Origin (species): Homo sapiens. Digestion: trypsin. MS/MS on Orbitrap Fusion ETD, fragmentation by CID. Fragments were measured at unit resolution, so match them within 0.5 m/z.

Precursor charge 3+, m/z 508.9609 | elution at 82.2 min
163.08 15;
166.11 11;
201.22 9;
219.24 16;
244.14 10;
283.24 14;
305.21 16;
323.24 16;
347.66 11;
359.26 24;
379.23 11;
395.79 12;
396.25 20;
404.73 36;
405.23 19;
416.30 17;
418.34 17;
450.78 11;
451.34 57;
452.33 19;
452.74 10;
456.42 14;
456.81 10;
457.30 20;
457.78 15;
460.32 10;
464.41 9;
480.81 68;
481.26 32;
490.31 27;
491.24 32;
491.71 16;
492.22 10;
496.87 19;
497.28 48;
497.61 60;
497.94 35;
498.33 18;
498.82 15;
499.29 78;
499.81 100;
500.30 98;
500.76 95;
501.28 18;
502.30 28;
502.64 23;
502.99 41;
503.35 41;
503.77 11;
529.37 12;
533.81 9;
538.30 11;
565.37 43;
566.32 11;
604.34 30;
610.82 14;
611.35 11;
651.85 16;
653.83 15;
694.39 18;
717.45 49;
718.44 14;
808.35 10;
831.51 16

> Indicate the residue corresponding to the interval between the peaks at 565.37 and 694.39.
Gap: 129.02 | Match: glutamate (E) | Residue mass: 129.04

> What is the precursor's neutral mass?
Applying (m/z − 1.00728) × 3 yields 1523.861 Da.

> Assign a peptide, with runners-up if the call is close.
(+304.21)-IDALNENK(+304.21)
ID confidence: high, 99%

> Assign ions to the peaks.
[(359.26, "b4 2+"), (404.73, "y4 2+"), (416.30, "b5 2+"), (418.34, "b1"), (451.34, "y1"), (452.33, "y1 13C"), (480.81, "b6 2+"), (497.28, "y6 2+"), (502.99, "precursor-H2O 3+"), (565.37, "y2"), (566.32, "y2 13C"), (604.34, "b3"), (694.39, "y3"), (717.45, "b4"), (718.44, "b4 13C"), (808.35, "y4"), (831.51, "b5")]

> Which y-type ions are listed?
y1, y2, y3, y4 and y6.

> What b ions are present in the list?
b1, b3, b4, b5 and b6.

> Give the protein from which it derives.
Beta-lactoglobulin (LGB, P02754, Bos taurus), residues 100 to 107.